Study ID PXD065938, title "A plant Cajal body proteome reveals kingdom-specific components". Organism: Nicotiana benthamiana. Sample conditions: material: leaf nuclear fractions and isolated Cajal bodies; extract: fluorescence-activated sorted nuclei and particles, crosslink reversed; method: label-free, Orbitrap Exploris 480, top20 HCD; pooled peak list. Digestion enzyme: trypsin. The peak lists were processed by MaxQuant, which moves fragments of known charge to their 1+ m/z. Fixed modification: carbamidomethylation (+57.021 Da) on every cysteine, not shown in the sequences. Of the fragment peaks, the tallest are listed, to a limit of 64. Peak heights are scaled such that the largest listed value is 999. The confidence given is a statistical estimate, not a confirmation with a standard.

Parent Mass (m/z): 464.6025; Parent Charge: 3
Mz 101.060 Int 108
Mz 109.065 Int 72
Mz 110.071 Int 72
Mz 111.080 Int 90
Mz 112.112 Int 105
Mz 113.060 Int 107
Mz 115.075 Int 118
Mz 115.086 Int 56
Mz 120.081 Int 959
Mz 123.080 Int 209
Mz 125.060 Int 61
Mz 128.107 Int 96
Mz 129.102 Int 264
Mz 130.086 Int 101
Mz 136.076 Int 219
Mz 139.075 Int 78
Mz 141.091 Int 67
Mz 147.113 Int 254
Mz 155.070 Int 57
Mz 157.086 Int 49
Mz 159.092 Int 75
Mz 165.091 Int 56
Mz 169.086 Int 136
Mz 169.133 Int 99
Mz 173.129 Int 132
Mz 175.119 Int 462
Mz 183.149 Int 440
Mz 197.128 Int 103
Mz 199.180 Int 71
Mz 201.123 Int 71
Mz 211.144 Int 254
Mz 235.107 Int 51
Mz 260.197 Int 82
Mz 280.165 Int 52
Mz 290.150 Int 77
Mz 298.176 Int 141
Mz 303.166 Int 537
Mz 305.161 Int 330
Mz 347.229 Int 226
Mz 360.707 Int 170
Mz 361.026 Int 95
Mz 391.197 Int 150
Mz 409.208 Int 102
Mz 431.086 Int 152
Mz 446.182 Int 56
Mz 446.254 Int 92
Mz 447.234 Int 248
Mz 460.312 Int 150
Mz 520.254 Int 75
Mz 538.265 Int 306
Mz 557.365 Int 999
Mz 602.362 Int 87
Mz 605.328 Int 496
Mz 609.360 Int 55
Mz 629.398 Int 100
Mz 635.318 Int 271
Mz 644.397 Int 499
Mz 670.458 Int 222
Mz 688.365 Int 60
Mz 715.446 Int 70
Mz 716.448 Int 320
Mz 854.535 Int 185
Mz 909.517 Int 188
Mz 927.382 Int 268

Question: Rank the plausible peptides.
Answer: FDKFPLSPLSLK
Confidence in the match: 0.99

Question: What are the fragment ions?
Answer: [(557.365, "y5"), (120.081, "imm. F"), (644.397, "y6"), (538.265, "b4"), (635.318, "b5"), (129.102, "y1-H2O"), (147.113, "y1"), (347.229, "y3"), (854.535, "y8"), (391.197, "b3"), (460.312, "y4"), (298.176, "internal PLS"), (130.086, "y1-NH3"), (260.197, "y2"), (520.254, "b4-H2O"), (280.165, "internal PLS-H2O"), (235.107, "a2")]